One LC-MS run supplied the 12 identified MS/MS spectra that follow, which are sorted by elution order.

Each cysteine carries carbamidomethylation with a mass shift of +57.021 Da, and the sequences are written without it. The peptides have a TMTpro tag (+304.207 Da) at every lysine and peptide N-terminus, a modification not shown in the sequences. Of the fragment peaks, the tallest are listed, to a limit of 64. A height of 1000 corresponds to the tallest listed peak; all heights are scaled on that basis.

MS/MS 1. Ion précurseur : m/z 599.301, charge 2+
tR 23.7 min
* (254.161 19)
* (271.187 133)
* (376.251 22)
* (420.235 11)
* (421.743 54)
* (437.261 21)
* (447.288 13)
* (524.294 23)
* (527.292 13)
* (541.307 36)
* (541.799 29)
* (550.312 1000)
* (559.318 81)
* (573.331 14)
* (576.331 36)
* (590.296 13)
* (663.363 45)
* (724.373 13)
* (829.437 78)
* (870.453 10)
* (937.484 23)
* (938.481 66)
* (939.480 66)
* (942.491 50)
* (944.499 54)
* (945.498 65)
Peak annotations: 254.161 -> y2-18; 376.251 -> b1; 527.292 -> y5; 550.312 -> precursor-98(2+); 573.331 -> b3-98; 590.296 -> precursor-18(2+); 724.373 -> y7-98
Candidate: AQS[Phospho]PGTPR
Probability: 90%

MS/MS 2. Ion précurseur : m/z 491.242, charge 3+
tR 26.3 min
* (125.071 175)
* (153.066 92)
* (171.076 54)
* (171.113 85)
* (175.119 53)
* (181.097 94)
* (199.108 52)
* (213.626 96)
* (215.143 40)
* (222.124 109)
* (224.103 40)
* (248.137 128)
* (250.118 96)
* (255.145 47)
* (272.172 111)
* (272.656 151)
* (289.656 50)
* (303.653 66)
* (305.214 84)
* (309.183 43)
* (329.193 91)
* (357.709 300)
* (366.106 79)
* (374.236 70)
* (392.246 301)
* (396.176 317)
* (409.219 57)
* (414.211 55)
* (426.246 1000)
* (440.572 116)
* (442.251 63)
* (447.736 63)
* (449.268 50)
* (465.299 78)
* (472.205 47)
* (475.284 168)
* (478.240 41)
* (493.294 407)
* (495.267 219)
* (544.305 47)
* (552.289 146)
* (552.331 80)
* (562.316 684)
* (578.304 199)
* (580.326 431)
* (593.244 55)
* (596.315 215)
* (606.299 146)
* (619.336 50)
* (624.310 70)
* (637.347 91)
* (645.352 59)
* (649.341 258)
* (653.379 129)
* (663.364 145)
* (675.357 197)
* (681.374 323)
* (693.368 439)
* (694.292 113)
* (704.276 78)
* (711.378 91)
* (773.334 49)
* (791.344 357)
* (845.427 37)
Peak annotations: 171.113 -> int TP-28; 175.119 -> y1; 181.097 -> int TP-18; 199.108 -> int TP; 213.626 -> y4(2+); 248.137 -> y5-98(2+); 255.145 -> y2-17; 272.172 -> y2; 305.214 -> whole tag; 329.193 -> y3; 366.106 -> int PTS[Phospho]; 392.246 -> b1; 396.176 -> y7(2+); 409.219 -> y4-17; 426.246 -> y4; 465.299 -> a2; 475.284 -> b2-18; 493.294 -> b2; 495.267 -> y5-98; 552.331 -> a3; 562.316 -> b3-18; 580.326 -> b3; 593.244 -> y5; 596.315 -> y6-98; 653.379 -> a4; 663.364 -> b4-18; 681.374 -> b4; 693.368 -> y7-98; 694.292 -> y6; 773.334 -> y7-18; 791.344 -> y7
Candidate: STSTPTS[Phospho]PGPR
Probability: 99%

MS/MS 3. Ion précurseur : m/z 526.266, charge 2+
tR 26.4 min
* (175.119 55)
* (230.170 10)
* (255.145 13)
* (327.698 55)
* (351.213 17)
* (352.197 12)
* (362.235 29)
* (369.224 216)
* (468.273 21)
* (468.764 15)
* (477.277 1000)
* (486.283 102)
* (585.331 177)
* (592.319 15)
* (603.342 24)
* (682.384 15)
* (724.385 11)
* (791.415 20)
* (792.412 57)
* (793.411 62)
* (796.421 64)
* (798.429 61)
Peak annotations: 175.119 -> y1; 255.145 -> y2-17; 351.213 -> y3-18; 352.197 -> y3-17; 362.235 -> b1; 369.224 -> y3; 477.277 -> precursor-98(2+); 585.331 -> b4-98; 592.319 -> y6-98; 682.384 -> b5-98
Candidate: GPGS[Phospho]PPR
Probability: 99%

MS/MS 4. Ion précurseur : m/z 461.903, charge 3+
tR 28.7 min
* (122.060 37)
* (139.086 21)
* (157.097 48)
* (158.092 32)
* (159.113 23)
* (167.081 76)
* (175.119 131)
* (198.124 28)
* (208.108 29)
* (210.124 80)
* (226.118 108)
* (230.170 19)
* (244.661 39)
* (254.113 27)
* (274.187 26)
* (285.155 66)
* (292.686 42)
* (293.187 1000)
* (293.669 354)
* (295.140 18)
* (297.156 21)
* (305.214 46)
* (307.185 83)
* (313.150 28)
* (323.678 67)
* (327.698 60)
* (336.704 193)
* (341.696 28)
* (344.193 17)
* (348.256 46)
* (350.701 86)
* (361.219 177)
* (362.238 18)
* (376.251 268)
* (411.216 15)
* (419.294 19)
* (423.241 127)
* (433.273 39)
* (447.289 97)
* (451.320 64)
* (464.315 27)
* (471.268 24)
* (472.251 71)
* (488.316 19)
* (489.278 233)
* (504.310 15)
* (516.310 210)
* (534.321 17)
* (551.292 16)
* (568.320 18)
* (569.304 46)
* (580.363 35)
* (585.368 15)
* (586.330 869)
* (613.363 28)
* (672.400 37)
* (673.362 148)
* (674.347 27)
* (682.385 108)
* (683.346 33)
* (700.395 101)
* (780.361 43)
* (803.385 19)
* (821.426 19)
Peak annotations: 158.092 -> y1-17; 175.119 -> y1; 198.124 -> int PQ-28; 226.118 -> int PQ; 274.187 -> y2; 285.155 -> y5-17(2+); 293.669 -> y5(2+); 295.140 -> int SPQ-18; 305.214 -> whole tag; 313.150 -> int SPQ; 344.193 -> y3-17; 348.256 -> a1; 361.219 -> y3; 376.251 -> b1; 419.294 -> a2; 447.289 -> b2; 471.268 -> y4-18; 472.251 -> y4-17; 489.278 -> y4; 516.310 -> b3-98; 568.320 -> y5-18; 569.304 -> y5-17; 586.330 -> y5; 613.363 -> b4-98; 673.362 -> y6; 700.395 -> b5-98; 780.361 -> b5-18
Candidate: AAS[Phospho]PSPQSVR
Probability: 98%

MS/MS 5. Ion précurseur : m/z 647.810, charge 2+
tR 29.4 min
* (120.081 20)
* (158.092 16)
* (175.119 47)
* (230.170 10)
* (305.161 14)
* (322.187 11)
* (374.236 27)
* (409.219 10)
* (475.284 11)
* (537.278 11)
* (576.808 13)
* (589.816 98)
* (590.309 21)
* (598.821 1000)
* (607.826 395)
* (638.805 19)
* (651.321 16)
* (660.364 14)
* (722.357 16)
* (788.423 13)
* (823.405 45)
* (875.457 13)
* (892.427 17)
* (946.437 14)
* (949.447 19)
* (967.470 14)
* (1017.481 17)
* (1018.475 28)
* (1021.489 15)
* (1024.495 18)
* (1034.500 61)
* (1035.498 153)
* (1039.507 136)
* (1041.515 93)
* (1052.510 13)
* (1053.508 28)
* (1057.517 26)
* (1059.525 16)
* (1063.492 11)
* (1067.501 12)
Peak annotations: 120.081 -> Imm-F; 158.092 -> y1-17; 175.119 -> y1; 305.161 -> y2-17; 322.187 -> y2; 409.219 -> y3; 475.284 -> b2-98; 537.278 -> y4; 598.821 -> precursor-98(2+); 638.805 -> precursor-18(2+); 651.321 -> y5; 660.364 -> b4-98; 722.357 -> y6; 788.423 -> b5-98; 823.405 -> y7; 875.457 -> b6-98
Candidate: S[Phospho]TANQSFR
Probability: 99%

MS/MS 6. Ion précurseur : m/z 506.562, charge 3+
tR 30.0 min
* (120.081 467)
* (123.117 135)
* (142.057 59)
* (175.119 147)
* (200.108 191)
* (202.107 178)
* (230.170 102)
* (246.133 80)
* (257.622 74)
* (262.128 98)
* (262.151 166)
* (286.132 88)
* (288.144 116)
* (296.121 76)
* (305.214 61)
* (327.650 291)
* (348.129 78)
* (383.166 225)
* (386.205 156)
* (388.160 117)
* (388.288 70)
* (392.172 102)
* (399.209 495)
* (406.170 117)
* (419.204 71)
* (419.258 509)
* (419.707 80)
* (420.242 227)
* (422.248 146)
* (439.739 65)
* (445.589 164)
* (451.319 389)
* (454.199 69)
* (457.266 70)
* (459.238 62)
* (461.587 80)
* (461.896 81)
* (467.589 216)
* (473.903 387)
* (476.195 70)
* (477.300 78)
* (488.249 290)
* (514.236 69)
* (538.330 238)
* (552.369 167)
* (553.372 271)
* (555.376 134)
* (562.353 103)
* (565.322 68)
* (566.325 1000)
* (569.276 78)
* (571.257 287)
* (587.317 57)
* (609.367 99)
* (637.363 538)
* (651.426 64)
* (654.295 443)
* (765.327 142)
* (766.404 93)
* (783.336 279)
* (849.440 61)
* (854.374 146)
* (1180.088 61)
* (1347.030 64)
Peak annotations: 120.081 -> Imm-F; 175.119 -> y1; 200.108 -> y3(2+); 257.622 -> y4(2+); 262.151 -> y2; 286.132 -> y5(2+); 305.214 -> whole tag; 327.650 -> y6-98(2+); 392.172 -> y7-98(2+); 399.209 -> y3; 419.258 -> b2; 473.903 -> precursor-98(3+); 514.236 -> y4; 538.330 -> a3; 566.325 -> b3; 571.257 -> y5; 609.367 -> a4; 637.363 -> b4; 654.295 -> y6-98; 766.404 -> b5; 783.336 -> y7-98; 849.440 -> b6-98; 854.374 -> y8-98
Candidate: GGFAET[Phospho]GDHSR
Probability: 99%

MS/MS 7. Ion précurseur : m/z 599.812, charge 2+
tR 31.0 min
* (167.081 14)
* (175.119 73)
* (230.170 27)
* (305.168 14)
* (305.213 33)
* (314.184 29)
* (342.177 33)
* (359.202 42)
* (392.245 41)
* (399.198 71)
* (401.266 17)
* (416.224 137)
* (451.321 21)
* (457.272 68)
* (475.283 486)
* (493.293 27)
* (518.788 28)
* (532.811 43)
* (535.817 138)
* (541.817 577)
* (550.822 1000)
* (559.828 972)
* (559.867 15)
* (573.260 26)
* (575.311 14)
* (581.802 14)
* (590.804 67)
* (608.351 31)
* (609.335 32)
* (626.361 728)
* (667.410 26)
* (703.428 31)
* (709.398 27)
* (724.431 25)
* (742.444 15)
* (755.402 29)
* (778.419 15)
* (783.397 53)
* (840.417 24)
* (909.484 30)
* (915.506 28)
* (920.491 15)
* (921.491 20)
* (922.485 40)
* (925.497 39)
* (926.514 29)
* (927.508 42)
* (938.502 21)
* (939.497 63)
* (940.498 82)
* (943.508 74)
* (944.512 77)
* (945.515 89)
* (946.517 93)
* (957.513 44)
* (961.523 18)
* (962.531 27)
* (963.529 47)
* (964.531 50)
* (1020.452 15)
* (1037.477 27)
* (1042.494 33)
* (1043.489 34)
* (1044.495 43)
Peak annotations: 175.119 -> y1; 305.168 -> y6-17(2+); 305.213 -> whole tag; 342.177 -> y3-17; 359.202 -> y3; 392.245 -> b1; 399.198 -> y4-17; 416.224 -> y4; 475.283 -> b2-98; 550.822 -> precursor-98(2+); 573.260 -> b2; 590.804 -> precursor-18(2+); 608.351 -> y6-18; 609.335 -> y6-17; 626.361 -> y6; 709.398 -> y7-98; 742.444 -> b5-98; 755.402 -> a4; 783.397 -> b4; 840.417 -> b5
Candidate: ST[Phospho]PIGPSR
Probability: 99%

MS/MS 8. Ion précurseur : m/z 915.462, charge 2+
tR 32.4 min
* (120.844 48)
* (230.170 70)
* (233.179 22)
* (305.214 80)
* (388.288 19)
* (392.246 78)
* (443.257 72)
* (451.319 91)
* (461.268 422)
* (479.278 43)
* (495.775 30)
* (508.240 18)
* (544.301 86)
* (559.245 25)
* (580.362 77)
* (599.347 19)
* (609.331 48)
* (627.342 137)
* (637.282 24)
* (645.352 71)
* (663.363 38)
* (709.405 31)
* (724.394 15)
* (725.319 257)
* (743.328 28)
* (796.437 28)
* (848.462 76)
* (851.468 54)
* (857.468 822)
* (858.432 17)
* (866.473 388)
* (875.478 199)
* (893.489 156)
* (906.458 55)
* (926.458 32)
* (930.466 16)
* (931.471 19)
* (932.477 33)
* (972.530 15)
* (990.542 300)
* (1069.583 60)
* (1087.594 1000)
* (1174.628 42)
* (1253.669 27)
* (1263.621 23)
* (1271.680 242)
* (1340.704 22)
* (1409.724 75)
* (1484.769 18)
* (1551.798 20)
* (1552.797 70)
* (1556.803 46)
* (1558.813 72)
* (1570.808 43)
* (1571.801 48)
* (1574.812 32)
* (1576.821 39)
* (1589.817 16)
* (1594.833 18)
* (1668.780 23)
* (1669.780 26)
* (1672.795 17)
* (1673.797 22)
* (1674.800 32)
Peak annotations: 305.214 -> whole tag; 392.246 -> b1; 451.319 -> y1; 461.268 -> b2-98; 495.775 -> y6(2+); 508.240 -> int PPPSE; 544.301 -> y7(2+); 559.245 -> b2; 580.362 -> y2; 627.342 -> y9-18(2+); 637.282 -> int PPPSEE; 645.352 -> b4-98; 709.405 -> y3; 725.319 -> b4-18; 743.328 -> b4; 796.437 -> y4; 866.473 -> precursor-98(2+); 875.478 -> y5-18; 893.489 -> y5; 906.458 -> precursor-18(2+); 972.530 -> y6-18; 990.542 -> y6; 1069.583 -> y7-18; 1087.594 -> y7; 1174.628 -> y8; 1253.669 -> y9-18; 1271.680 -> y9; 1340.704 -> y10-98
Candidate: SS[Phospho]PSPPPSEEK
Probability: 99%

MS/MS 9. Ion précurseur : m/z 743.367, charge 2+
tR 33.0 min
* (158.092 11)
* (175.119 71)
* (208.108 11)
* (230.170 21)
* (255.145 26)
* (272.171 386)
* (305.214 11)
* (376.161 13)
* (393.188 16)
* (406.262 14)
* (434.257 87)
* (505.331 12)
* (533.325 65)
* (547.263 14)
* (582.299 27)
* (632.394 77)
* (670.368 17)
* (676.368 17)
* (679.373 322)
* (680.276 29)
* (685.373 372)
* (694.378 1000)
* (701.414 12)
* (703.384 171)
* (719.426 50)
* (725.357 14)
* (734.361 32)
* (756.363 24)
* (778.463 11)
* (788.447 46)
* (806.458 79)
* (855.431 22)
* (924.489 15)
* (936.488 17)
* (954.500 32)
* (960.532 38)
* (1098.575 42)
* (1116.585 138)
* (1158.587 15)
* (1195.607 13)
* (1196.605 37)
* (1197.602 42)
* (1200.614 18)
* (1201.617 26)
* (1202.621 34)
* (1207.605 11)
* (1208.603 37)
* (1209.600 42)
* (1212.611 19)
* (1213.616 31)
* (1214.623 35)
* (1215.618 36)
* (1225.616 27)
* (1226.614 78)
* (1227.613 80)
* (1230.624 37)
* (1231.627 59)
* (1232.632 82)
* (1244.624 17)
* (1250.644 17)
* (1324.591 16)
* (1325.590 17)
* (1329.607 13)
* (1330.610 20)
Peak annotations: 158.092 -> y1-17; 175.119 -> y1; 255.145 -> y2-17; 272.171 -> y2; 305.214 -> whole tag; 406.262 -> a1; 434.257 -> b1; 505.331 -> a2; 533.325 -> b2; 582.299 -> y6-98; 632.394 -> b3; 680.276 -> y6; 694.378 -> precursor-98(2+); 701.414 -> b4-18; 719.426 -> b4; 734.361 -> precursor-18(2+); 756.363 -> y8-98; 778.463 -> a5; 788.447 -> b5-18; 806.458 -> b5; 855.431 -> y9-98; 954.500 -> y10-98; 960.532 -> b7; 1116.585 -> b9-98
Candidate: EVVSSPGSS[Phospho]PR
Probability: 95%

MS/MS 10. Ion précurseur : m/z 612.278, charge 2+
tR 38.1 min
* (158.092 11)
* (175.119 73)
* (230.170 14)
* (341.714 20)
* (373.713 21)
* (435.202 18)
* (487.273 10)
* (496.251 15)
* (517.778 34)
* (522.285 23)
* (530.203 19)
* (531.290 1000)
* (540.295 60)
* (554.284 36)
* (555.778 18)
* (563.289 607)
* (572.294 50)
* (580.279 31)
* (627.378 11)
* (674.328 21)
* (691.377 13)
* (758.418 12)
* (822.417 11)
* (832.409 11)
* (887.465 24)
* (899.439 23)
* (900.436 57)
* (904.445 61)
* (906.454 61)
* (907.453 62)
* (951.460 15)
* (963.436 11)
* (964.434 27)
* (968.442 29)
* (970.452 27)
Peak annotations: 158.092 -> y1-17; 175.119 -> y1; 435.202 -> y3; 563.289 -> precursor-98(2+); 580.279 -> precursor-64(2+); 674.328 -> y6-98; 691.377 -> b4-98; 822.417 -> b5-98; 951.460 -> b6-98
Candidate: M[Oxidation]GLS[Phospho]MER
Probability: 99%

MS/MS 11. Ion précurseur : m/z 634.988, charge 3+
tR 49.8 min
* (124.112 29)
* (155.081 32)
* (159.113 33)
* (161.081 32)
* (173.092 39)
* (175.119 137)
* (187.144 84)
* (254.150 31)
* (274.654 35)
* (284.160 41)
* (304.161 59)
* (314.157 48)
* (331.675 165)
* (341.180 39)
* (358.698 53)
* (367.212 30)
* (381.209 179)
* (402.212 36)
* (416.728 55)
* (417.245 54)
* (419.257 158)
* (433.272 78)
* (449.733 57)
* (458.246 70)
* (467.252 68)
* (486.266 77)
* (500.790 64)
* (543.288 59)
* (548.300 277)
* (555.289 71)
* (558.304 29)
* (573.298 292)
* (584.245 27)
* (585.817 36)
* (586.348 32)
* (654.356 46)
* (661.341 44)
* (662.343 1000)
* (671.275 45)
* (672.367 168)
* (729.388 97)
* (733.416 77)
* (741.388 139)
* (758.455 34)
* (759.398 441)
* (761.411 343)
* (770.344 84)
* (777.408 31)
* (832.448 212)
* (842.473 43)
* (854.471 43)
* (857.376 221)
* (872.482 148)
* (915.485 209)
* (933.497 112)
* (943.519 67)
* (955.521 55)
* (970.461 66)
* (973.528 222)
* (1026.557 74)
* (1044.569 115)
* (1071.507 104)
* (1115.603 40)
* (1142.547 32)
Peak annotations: 155.081 -> int AT-18; 173.092 -> int AT; 175.119 -> y1; 304.161 -> y2; 417.245 -> y3; 419.257 -> b1; 486.266 -> y4-98; 548.300 -> b2; 573.298 -> y5-98; 584.245 -> y4; 662.343 -> b3; 671.275 -> y5; 672.367 -> y6-98; 733.416 -> a4; 759.398 -> y7-98; 761.411 -> b4; 770.344 -> y6; 832.448 -> b5; 857.376 -> y7; 872.482 -> y8-98; 915.485 -> b6-18; 933.497 -> b6; 970.461 -> y8; 973.528 -> y9-98; 1044.569 -> y10-98; 1071.507 -> y9; 1115.603 -> b8-18; 1142.547 -> y10
Candidate: NENVATLSVSS[Phospho]LER
Probability: 98%

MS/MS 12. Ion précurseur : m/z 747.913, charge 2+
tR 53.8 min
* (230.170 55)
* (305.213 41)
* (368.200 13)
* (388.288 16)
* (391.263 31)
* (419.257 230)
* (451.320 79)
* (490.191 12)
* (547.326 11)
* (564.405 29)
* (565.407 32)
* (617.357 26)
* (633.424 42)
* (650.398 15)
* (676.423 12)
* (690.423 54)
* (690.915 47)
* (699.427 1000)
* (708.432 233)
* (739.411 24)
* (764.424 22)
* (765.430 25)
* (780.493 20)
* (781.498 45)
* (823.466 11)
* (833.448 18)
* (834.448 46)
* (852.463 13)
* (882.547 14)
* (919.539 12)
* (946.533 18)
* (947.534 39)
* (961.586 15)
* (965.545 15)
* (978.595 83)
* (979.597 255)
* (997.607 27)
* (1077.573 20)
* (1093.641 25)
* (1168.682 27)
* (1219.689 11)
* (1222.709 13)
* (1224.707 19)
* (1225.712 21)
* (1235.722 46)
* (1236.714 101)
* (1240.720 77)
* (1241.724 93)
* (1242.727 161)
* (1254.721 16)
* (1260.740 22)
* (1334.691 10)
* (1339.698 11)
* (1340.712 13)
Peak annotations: 305.213 -> whole tag; 391.263 -> a1; 419.257 -> b1; 451.320 -> y1; 564.405 -> y2; 617.357 -> b3; 633.424 -> y3-98; 764.424 -> b4; 780.493 -> y4-98; 833.448 -> b5-98; 946.533 -> b6-98; 978.595 -> y6-98
Candidate: NPTFS[Phospho]LK
Probability: 99%

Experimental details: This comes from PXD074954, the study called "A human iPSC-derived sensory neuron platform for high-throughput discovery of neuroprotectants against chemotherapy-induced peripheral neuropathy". Biological source: Homo sapiens. Conditions of this sample: run type: fraction series; extract: Fe-NTA phosphopeptide enrichment; fraction: 9. Protease for the digest: trypsin. The fragmentation method was HCD, and the measurements were made on Orbitrap Ascend.